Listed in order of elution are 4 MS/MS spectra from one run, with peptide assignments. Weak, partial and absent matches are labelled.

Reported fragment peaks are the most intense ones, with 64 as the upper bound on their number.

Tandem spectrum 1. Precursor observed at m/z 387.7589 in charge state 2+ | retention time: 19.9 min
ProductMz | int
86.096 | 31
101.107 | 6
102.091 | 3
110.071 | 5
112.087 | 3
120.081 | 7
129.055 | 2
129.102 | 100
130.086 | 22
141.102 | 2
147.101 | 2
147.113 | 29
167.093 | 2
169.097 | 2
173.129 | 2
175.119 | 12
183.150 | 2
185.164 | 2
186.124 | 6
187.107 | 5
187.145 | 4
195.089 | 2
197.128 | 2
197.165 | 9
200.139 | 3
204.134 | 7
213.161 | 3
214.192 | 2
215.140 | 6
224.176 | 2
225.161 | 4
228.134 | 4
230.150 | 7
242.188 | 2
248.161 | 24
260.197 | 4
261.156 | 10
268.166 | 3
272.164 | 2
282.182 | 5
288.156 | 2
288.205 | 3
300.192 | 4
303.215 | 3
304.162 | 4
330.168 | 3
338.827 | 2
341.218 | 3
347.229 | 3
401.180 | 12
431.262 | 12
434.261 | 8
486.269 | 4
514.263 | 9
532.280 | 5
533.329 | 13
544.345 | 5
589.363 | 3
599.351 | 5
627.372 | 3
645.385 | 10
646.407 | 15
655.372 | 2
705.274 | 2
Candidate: KLVSVTK
Estimated probability: 0.95
Elemental formula: C35H67N9O10 | Bond coverage: 6 of 6
Assignments:
Imm-L/I: 86.096
a1: 101.107
y1-H2O: 129.102
y1-NH3: 130.086
y1: 147.113
a2: 214.192
b2-H2O: 224.176
b2-NH3: 225.161
y2-H2O: 230.150
b2: 242.188
y2: 248.161
internal LVS-H2O: 282.182
internal SVT: 288.156
internal LVS: 300.192
y3: 347.229
y4: 434.261
y5: 533.329
y6: 646.407

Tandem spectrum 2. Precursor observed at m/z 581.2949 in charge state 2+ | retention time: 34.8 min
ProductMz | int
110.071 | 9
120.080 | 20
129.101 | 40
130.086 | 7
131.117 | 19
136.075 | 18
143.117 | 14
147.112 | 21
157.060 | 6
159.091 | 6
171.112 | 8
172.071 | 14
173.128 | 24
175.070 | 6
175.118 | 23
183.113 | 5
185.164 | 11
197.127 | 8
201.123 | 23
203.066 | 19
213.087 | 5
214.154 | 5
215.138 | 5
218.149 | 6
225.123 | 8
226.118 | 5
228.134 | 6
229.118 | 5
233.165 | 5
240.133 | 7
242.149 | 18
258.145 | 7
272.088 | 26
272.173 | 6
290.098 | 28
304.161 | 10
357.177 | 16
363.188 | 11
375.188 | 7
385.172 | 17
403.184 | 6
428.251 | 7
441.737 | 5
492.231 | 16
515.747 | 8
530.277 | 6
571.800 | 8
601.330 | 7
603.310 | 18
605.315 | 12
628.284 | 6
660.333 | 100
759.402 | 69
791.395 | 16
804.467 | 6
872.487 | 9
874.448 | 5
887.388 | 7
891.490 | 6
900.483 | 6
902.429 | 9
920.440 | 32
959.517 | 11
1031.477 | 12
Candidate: LQEWIESEK
Estimated probability: 0.99
Elemental formula: C52H80N12O18 | Bond coverage: 6 of 8
Assignments:
y1-H2O: 129.101
y1-NH3: 130.086
y1: 147.112
Imm-W: 159.091
a2: 214.154
b2-NH3: 225.123
b2: 242.149
y2-H2O: 258.145
y3: 363.188
y4: 492.231
y8-H2O++: 515.747
y5: 605.315
y6: 791.395
y7-H2O: 902.429
y7: 920.440
y8-NH3: 1031.477

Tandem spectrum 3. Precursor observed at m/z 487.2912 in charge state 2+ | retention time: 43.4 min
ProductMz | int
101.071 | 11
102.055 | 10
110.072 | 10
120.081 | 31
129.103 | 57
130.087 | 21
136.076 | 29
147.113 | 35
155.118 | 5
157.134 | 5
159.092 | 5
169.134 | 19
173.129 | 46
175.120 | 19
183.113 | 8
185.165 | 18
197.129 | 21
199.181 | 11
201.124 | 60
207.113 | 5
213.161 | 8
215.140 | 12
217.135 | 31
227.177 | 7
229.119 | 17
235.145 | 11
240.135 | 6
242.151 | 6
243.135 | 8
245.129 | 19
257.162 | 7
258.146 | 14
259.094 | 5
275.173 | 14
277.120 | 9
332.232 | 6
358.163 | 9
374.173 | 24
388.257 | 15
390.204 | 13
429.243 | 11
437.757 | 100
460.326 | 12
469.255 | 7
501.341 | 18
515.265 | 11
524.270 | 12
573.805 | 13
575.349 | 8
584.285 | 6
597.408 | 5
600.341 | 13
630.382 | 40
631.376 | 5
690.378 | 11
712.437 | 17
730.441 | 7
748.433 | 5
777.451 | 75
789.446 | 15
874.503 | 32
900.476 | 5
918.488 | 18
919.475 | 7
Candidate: VPFELLQK
Estimated probability: 0.99
Elemental formula: C47H76N10O12 | Bond coverage: 7 of 7
Assignments:
Imm-Q: 101.071
Imm-E: 102.055
Imm-F: 120.081
y1-H2O: 129.103
y1-NH3: 130.087
y1: 147.113
a2: 169.134
b2: 197.129
y2-H2O: 257.162
y2-NH3: 258.146
y2: 275.173
internal PFE: 374.173
y3: 388.257
internal FEL: 390.204
y7-NH3++: 429.243
y7++: 437.757
y4: 501.341
internal PFELL: 600.341
y5: 630.382
y6: 777.451
y7: 874.503

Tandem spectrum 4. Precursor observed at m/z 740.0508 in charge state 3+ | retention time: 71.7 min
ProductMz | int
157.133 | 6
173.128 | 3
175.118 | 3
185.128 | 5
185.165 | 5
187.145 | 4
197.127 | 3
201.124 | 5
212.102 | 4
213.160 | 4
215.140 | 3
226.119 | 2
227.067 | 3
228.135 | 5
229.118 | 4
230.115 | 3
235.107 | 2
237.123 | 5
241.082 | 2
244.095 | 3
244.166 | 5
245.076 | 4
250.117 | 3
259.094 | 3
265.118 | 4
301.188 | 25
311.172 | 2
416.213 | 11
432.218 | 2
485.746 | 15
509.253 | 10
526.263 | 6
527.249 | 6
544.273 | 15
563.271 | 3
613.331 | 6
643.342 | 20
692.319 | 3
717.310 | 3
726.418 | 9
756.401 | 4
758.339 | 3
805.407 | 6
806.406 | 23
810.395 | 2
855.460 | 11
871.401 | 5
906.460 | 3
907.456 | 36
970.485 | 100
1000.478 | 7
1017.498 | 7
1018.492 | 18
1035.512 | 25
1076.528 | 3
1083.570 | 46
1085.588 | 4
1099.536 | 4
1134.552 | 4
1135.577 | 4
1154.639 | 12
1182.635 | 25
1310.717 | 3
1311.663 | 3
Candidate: none found

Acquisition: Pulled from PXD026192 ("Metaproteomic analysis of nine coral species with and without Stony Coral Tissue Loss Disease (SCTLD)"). Sample details: organism: Pseudodiploria clivosa; material: coral nubbin (tissue with skeleton). The peptides result from digestion with trypsin. The instrument was Orbitrap Fusion Lumos.